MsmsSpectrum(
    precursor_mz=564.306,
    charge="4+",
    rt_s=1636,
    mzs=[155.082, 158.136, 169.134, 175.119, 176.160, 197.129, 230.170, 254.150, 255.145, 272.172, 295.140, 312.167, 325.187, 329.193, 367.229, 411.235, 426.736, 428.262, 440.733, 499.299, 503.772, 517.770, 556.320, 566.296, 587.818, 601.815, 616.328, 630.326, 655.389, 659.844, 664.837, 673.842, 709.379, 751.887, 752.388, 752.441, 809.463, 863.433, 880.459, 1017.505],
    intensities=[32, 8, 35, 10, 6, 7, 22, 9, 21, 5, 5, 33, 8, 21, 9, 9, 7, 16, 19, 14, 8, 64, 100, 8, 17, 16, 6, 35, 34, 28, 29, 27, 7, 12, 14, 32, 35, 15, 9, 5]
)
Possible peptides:
#1 (+229.16)-HGNRGEPGPAGSVGPVGAVGPR (prob. 99%)
Cleavages seen: 16 of 21
Observed mass: 2253.195 Da
Residues the ladder does not order: G2-E6, P7-G8
Annotation: 155.082 [internal-PG] | 169.134 [internal-PV-CO] | 175.119 [y(1)] | 197.129 [internal-PV] | 230.170 [tag ion] | 254.150 [internal-VGP] | 255.145 [y(2)-NH3] | 272.172 [y(2)] | 312.167 [y(3)-NH3] | 325.187 [internal-PVGA] | 329.193 [y(3)] | 367.229 [b(1)] | 411.235 [y(4)-NH3] | 428.262 [y(4)] | 440.733 [b(6)++] | 499.299 [y(5)] | 517.770 [b(8)++] | 556.320 [y(6)] | 566.296 [b(9)++] | 601.815 [b(10)++] | 630.326 [b(11)++] | 655.389 [y(7)] | 664.837 [b(12)-H2O++] | 673.842 [b(12)++] | 751.887 [b(14)++] | 752.388 [b(14)++ iso1] | 752.441 [y(8)] | 809.463 [y(9)] | 863.433 [b(6)-NH3] | 880.459 [b(6)] | 1017.505 [b(8)-NH3]

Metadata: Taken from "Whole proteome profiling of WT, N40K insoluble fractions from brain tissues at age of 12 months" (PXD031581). Sample: Mus musculus. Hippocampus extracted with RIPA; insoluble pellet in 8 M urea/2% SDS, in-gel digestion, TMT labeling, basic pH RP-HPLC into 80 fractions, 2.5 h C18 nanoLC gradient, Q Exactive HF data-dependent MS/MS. The sample: run type: fraction series; material: hippocampus; time: 12 months of age; extract: RIPA-insoluble fraction (8 M urea, 2% SDS); tmt mix: wild type and N40K transgenic; fraction: 32. The sample was digested using trypsin. These are HCD spectra acquired on Q Exactive HF.